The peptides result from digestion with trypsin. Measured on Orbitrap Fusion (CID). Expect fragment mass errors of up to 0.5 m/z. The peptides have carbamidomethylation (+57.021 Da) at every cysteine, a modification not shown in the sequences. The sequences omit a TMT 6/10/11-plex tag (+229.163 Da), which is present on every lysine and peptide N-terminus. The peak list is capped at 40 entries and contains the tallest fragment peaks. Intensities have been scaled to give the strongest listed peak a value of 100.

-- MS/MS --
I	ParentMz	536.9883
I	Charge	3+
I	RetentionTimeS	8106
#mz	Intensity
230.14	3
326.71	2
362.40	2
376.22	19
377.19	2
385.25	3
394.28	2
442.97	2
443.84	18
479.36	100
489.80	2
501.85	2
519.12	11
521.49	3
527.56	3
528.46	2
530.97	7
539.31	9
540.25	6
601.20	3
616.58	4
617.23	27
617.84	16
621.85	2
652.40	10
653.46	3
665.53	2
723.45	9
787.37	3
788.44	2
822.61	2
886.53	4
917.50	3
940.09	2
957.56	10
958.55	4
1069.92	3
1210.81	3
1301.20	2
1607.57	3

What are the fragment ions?
ion	m/z
y(1) +K	376.22
y(2) +Y	539.31
y(3) +L	652.40
y(4) +A	723.45
y(4)²⁺	362.40
y(5) +V	822.61
b(4)	601.20
b(5) +W	787.37
b(6) +V	886.53
b(6)²⁺	443.84
b(7) +A	957.56
b(7)²⁺	479.36
b(9)²⁺ +LY	617.23
b(5)-H2O²⁺	385.25
precursor-H2O³⁺	530.97
y(1) M+1	377.19
y(3) M+1	653.46
b(5) M+1	788.44
b(7) M+1	958.55

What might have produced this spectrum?
1. GTNVWVALYK	firm, 99%